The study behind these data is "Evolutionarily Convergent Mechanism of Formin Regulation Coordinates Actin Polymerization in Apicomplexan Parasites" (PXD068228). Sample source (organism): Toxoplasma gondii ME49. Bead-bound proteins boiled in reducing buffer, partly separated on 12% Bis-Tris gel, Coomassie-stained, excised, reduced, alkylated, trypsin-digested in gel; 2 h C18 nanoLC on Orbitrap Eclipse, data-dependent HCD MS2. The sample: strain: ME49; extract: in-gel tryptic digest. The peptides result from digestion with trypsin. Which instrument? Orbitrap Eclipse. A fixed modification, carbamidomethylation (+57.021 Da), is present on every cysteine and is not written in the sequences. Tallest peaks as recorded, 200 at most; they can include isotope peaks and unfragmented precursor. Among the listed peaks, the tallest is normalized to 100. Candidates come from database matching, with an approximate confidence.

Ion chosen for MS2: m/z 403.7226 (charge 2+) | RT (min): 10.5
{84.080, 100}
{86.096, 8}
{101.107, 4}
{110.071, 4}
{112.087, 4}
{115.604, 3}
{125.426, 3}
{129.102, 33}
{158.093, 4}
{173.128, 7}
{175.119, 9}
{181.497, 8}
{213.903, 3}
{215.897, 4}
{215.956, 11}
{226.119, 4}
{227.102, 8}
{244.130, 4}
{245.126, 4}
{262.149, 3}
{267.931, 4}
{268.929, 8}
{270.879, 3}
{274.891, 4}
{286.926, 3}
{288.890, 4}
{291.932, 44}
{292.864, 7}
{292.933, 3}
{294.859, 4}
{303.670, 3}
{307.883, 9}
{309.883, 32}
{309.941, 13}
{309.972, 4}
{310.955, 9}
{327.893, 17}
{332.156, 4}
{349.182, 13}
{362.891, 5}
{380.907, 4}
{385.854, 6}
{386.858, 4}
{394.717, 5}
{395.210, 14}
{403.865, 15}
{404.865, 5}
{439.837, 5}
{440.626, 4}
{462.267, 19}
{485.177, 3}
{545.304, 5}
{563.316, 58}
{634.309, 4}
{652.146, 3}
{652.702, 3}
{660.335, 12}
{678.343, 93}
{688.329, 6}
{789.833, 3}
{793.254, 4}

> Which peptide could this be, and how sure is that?
KDTLSSR
Confidence in the match: near certain

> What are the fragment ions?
[(84.08, "imm K-NH3"), (86.10, "imm L/I"), (101.11, "a1"), (112.09, "imm R-NH3"), (158.09, "y1-NH3"), (175.12, "y1"), (226.12, "b2-H2O"), (227.10, "b2-NH3"), (244.13, "b2"), (245.13, "y2-NH3"), (262.15, "y2"), (332.16, "y3-NH3"), (349.18, "y3"), (394.72, "p-H2O^2"), (395.21, "p-NH3^2"), (462.27, "y4"), (545.30, "y5-H2O"), (563.32, "y5"), (660.34, "y6-H2O"), (678.34, "y6")]

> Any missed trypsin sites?
Yes: after K1 (1 in all).

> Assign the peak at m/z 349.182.
m/z 349.182 = y3; the last 3 residues (SSR), charge 1+.